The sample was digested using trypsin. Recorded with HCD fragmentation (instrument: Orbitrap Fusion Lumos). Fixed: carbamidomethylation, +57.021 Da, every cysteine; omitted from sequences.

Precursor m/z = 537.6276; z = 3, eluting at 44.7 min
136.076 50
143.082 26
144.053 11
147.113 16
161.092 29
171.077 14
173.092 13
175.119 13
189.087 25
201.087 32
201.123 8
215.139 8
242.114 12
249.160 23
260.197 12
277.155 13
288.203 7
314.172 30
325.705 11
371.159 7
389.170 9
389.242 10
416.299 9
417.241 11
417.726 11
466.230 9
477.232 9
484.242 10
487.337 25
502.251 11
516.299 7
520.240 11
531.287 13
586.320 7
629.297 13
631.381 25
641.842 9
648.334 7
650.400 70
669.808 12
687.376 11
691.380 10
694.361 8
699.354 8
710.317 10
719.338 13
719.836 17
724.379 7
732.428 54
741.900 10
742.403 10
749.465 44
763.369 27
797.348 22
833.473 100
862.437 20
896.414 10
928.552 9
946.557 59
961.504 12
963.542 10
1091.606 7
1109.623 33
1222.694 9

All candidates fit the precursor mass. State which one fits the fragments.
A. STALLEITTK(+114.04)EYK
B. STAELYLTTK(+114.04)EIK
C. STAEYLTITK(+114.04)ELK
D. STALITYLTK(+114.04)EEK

Answer: B (STAELYLTTK(+114.04)EIK). How many b and y ions does each candidate match? 2 for A, 13 for B, 9 for C and 2 for D.

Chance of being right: 99%
Fragment annotation: 136.076: Y immonium, 147.113: y1, 161.092: a2, 171.077: b2-18, 173.092: int TA, 189.087: b2, 201.087: int AE, 215.139: int LT, 242.114: b3-18, 249.160: int LY-28, 260.197: y2, 277.155: int LY, 314.172: int AEL, 371.159: b4-18, 389.170: b4, 389.242: y3, 417.241: y6^2+, 477.232: int AELY, 484.242: b5-18, 502.251: b5, 586.320: int TK(+114.04)EI, 631.381: y4, 724.379: b12-17^2+, 732.428: y5, 833.473: y6, 928.552: y7-18, 946.557: y7, 1091.606: y8-18, 1109.623: y8, 1222.694: y9